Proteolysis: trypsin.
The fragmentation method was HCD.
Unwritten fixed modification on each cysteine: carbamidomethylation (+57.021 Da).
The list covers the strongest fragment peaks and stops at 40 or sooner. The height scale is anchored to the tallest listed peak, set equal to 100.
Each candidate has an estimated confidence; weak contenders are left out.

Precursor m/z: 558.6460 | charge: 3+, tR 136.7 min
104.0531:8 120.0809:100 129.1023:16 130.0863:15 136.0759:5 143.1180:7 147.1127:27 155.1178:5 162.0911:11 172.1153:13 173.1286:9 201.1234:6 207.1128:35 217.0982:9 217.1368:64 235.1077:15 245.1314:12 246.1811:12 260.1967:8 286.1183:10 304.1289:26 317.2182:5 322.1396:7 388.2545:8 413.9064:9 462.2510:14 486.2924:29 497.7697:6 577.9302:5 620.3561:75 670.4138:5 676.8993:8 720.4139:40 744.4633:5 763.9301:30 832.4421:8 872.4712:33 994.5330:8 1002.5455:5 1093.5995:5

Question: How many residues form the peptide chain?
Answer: Its length is 16 residues.

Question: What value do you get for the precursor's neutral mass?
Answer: The value is 1672.916 Da, the product of (m/z − 1.00728) and 3.

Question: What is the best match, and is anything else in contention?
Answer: FSSLPLGREAVEAAVK
Confidence: near certain, 99%

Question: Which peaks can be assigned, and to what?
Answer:
Imm-F 120.0809
y1-18 129.1023
y1-17 130.0863
y1 147.1127
internal SL-28 173.1286
internal SL 201.1234
a2 207.1128
b2-18 217.0982
b2 235.1077
y2 246.1811
b3-18 304.1289
y3 317.2182
b3 322.1396
y4 388.2545
y12(2+) 620.3561
y13(2+) 676.8993
y14(2+) 720.4139
y15(2+) 763.9301

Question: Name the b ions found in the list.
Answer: b2 and b3.

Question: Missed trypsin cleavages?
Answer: 1 missed: after R8.

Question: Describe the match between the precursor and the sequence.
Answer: The mass error is +0.8 ppm, as the calculated m/z is 558.6455.

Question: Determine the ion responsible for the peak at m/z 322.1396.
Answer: Ion: b3. m/z: 322.1396. Corresponds to the first 3 residues (FSS), charge 1+.